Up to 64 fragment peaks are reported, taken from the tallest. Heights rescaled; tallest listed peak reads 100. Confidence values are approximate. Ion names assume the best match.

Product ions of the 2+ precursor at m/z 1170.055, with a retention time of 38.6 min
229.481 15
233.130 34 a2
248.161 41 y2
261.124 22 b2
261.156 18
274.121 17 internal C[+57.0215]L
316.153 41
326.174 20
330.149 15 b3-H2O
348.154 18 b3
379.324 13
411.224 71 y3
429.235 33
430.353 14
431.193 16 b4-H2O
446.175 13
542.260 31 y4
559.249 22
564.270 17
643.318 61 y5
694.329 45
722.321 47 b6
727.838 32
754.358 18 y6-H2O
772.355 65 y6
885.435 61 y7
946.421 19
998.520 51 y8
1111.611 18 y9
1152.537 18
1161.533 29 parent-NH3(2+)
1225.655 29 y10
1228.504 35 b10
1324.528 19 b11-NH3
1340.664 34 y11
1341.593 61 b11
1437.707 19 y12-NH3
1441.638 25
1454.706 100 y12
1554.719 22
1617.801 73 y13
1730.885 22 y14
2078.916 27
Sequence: YPSTC[+57.0215]LYNDNIIIETMYTK
Conf.: near certain
Competing matches: none close
Elemental formula: C104H159N23O34S2
Theoretical neutral mass: 2338.0861 Da
Bond coverage: 15 of 18
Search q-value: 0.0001
Observed mass: 2338.095 Da

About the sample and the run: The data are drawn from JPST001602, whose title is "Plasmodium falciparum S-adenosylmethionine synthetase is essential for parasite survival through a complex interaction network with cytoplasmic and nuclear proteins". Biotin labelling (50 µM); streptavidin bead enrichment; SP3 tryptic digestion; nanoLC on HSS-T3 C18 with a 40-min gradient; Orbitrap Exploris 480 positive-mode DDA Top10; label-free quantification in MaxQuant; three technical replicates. For digestion, trypsin was used. Ion dissociation was performed by HCD.